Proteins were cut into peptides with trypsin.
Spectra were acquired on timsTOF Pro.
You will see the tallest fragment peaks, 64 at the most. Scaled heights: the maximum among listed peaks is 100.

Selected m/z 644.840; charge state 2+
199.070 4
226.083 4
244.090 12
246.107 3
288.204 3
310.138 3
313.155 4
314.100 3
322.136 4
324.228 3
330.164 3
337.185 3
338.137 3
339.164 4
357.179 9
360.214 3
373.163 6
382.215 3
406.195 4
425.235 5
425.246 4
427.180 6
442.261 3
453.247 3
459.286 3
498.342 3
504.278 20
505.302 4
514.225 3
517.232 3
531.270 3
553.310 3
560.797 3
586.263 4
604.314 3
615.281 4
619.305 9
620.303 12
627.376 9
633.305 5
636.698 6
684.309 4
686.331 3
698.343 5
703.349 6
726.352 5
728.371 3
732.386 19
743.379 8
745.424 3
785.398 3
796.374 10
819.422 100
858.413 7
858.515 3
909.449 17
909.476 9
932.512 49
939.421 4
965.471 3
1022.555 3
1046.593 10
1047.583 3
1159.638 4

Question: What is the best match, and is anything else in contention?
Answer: {"ENLISLDSEIR": 0.99}

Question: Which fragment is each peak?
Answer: 819.42 [y7+], 932.51 [y8+], 504.28 [y4+], 732.39 [y6+], 244.09 [b2+], 357.18 [b3+], 619.31 [y5+], 226.08 [b2-H2O+], 1159.64 [y10+], 339.16 [b3-H2O+], 785.40 [b7+], 288.20 [y2+], 330.16 [internal-SEI]

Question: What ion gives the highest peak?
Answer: That's y7+ at m/z 819.422, in other words the last 7 residues (SLDSEIR), charge 1+.

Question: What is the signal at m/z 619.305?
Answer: m/z 619.305 is assigned as y5+, that is, the last 5 residues (DSEIR), charge 1+.

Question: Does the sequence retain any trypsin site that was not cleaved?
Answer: No, none.

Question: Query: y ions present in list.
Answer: y2, y4, y5, y6, y7, y8 and y10.